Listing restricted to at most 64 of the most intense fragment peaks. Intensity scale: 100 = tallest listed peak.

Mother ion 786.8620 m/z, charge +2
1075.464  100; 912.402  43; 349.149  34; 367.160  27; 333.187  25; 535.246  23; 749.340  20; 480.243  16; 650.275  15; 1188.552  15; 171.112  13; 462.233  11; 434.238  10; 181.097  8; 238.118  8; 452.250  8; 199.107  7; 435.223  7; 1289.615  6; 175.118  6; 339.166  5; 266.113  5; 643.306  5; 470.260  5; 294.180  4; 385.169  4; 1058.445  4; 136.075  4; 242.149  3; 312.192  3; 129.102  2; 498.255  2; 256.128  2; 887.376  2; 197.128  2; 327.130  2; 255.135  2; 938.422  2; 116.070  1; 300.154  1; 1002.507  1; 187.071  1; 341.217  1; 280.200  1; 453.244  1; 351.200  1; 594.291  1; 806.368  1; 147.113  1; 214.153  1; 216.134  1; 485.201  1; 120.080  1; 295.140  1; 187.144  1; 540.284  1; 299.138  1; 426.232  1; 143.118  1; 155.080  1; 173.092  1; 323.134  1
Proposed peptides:
#1 EGPTIYYVDSDGTR: 0.99
Modified residues: none
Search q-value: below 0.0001
Protein's organism: Saccharomyces cerevisiae
Precursor neutral mass: 1571.709 Da
Order taken from the database: E1-G2, P3-T4, S10-D11, G12-T13
Assignments: 1075.464 [y9], 912.402 [y8], 367.160 [b4-H2O], 333.187 [y3], 535.246 [y5], 749.340 [y7], 480.243 [b5-H2O], 650.275 [y6], 1188.552 [y10], 171.112 [internal PT-CO], 181.097 [internal PT-H2O], 199.107 [internal PT], 175.118 [y1], 266.113 [b3-H2O], 643.306 [b6-H2O], 470.260 [a5], 294.180 [internal PTI-H2O], 385.169 [b4], 1058.445 [y9-NH3], 136.075 [Y immonium], 312.192 [internal PTI], 498.255 [b5], 256.128 [a3], 187.071 [b2], 806.368 [b7-H2O], 155.080 [internal GP]

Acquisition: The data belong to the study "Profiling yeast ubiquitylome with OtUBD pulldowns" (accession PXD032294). Source species: Saccharomyces cerevisiae. Recorded for this sample: material: whole cell lysate, affinity pulldown eluate; medium: YPD; time: mid-exponential phase. Digestion enzyme: trypsin. Instrument | Q Exactive.